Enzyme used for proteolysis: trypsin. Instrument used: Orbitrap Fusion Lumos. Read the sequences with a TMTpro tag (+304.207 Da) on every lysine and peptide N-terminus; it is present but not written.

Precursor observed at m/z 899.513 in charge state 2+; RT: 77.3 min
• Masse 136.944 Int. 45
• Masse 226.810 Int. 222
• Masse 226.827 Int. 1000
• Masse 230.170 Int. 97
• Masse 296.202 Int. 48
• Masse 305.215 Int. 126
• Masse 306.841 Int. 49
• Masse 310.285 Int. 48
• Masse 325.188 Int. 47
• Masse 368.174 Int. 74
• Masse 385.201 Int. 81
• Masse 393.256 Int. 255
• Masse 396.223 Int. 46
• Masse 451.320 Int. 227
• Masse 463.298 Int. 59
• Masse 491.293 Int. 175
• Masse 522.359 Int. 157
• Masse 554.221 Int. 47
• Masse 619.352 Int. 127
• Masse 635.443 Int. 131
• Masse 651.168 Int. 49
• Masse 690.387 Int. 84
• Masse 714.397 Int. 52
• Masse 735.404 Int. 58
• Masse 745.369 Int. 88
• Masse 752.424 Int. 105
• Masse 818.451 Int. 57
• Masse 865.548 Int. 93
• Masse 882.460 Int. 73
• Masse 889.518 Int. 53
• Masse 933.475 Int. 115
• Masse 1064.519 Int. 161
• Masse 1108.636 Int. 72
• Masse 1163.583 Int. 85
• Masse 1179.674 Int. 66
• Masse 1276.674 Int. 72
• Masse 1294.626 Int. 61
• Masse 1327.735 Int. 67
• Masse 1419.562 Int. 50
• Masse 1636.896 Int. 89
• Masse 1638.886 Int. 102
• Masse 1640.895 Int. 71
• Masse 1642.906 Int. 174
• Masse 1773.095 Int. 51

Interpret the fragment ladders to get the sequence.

The precursor sits at m/z 899.513 with charge 2+, so the neutral mass is 1797.011 Da.

The y ladder begins at 19.018 (water plus a proton) and is read from the C-terminus:
y1 451.320: +432.302 = K(+304.21)
y2 522.359: +71.039 = A
y3 635.443: +113.084 = L/I
y5 865.548: +230.105 = perhaps E + T, or M + V (order unknown)
y ion 1108.636: +243.088 = perhaps D + Q, or E + N, or G + W (order unknown)
y ion 1179.674: +71.038 = A
From the end of the y ladder to the whole peptide (MH+): 618.34 = perhaps Q + W, after taking off the terminal +304.21 (order unknown)

From the N-terminus, the b series, with one proton (1.007) as its origin:
b1 491.293: +490.286 = W with the terminal +304.21
b2 619.352: +128.059 = Q
b3 690.387: +71.035 = A
b ion 818.451: +128.064 = perhaps Q, or A + G (order unknown)
b ion 933.475: +115.024 = D
b ion 1064.519: +131.044 = M
b ion 1163.583: +99.064 = V
b ion 1276.674: +113.091 = L/I
Subtract the last b ion from the whole peptide (MH+, less water): 503.33 = perhaps A + K(+304.21) (order unknown)

Reading, N- to C-terminus: WQA<128.064>DMVLAK (unresolved stretches are given as masses). L = Leu or Ile.

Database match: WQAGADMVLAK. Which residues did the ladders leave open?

128.064 Da is GA, whose residues add up to 128.059.
Calculated mass 1797.010 Da; observed 1797.011 Da.

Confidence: confident
Matched peaks: 305.215 is cleaved tag | 451.320 is y1 | 463.298 is a1 | 491.293 is b1 | 522.359 is y2 | 619.352 is b2 | 635.443 is y3 | 690.387 is b3 | 818.451 is b5 | 865.548 is y5 | 933.475 is b6 | 1064.519 is b7 | 1108.636 is y8 | 1163.583 is b8 | 1179.674 is y9 | 1276.674 is b9